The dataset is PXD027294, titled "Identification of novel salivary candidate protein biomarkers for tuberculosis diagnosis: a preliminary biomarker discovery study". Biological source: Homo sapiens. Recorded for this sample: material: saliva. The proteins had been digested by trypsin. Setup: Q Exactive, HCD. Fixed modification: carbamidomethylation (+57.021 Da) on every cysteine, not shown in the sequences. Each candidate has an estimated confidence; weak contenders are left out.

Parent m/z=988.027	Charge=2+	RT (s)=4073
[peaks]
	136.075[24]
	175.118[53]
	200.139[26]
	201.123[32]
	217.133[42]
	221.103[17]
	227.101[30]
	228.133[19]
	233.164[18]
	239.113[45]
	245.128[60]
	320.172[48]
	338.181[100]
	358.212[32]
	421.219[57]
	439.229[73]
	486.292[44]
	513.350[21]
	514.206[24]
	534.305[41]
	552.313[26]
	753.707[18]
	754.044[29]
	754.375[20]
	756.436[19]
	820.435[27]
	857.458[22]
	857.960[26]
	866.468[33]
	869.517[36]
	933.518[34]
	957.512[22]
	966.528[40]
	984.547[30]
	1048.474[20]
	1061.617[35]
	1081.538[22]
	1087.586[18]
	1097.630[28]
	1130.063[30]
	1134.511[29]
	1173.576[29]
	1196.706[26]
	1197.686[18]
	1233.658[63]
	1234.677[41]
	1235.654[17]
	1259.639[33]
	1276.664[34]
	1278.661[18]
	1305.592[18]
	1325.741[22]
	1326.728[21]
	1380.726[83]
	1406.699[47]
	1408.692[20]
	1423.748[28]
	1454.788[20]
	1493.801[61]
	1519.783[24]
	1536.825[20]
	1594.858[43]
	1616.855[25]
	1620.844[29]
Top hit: SLHTLFGDK(+43.01)LCTVATLR
Match confidence: very low, 30%
Runners-up: other [medium, 70%]
Precursor neutral mass: 1974.039 Da
Ion assignments: y1 = 175.118; y7 = 820.435; y8 = 933.518; y11 = 1276.664; y12 = 1423.748; y13 = 1536.825; b2 = 201.123; b3 = 338.181; b4 = 439.229; b5 = 552.313; y9-NH3 = 1087.586; y11-NH3 = 1259.639; y12-NH3 = 1406.699; y13-NH3 = 1519.783; y14-NH3 = 1620.844; b3-H2O = 320.172; b4-H2O = 421.219; b5-H2O = 534.305